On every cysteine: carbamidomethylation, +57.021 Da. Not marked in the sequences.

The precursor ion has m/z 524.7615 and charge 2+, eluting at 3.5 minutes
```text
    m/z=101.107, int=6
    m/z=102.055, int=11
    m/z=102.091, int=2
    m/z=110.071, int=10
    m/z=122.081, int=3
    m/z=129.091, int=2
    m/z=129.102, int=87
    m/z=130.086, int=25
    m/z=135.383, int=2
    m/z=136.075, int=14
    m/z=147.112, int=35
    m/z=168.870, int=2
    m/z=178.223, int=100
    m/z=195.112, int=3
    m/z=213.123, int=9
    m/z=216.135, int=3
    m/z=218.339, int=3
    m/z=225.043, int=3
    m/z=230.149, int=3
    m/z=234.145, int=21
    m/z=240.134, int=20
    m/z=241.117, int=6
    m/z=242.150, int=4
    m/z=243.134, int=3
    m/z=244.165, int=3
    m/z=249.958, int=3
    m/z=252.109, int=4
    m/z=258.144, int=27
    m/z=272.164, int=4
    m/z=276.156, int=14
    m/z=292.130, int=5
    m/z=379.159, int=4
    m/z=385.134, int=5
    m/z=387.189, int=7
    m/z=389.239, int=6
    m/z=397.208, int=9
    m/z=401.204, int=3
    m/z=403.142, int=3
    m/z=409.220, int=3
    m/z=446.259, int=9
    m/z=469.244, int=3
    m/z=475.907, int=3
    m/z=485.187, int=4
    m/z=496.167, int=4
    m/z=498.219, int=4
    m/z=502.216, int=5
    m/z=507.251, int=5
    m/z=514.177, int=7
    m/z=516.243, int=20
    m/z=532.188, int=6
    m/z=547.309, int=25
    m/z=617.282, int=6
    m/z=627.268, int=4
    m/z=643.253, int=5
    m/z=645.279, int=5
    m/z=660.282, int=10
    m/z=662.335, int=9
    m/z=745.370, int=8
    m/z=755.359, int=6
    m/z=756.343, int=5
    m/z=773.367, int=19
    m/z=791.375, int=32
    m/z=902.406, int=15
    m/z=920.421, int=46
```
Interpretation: KEEDTGLEK - almost certain
Modifications: none
Elemental formula: C43H73N11O19
Calculated monoisotopic mass: 1047.5084 Da
Explained intensity: 63%
Cleavages seen: 8 of 8
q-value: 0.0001
Neutral mass: 1047.508 Da
Identified fragments: [(101.107, "a1"), (102.055, "Imm-E"), (129.102, "y1-18"), (130.086, "y1-17"), (147.112, "y1"), (230.149, "a2"), (240.134, "b2-18"), (241.117, "b2-17"), (243.134, "int(LE)"), (258.144, "b2"), (276.156, "y2"), (387.189, "b3"), (389.239, "y3"), (401.204, "int(TGLE)"), (446.259, "y4"), (485.187, "b4-17"), (502.216, "b4"), (516.243, "p-17^2"), (547.309, "y5"), (643.253, "b6-17"), (660.282, "b6"), (662.335, "y6"), (745.370, "a7"), (755.359, "b7-18"), (756.343, "b7-17"), (773.367, "b7"), (791.375, "y7"), (902.406, "b8"), (920.421, "y8")]

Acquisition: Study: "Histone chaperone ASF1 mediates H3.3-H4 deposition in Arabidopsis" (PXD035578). Sample from Arabidopsis thaliana. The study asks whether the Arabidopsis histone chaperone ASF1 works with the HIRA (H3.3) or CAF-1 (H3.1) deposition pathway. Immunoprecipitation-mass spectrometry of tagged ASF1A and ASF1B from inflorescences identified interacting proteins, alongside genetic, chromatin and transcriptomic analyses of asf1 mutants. Recorded for this sample: strain: Col-0; method: IP-MS, 140 min gradient, Orbitrap. The digesting enzyme was trypsin. Peptides were fragmented with HCD.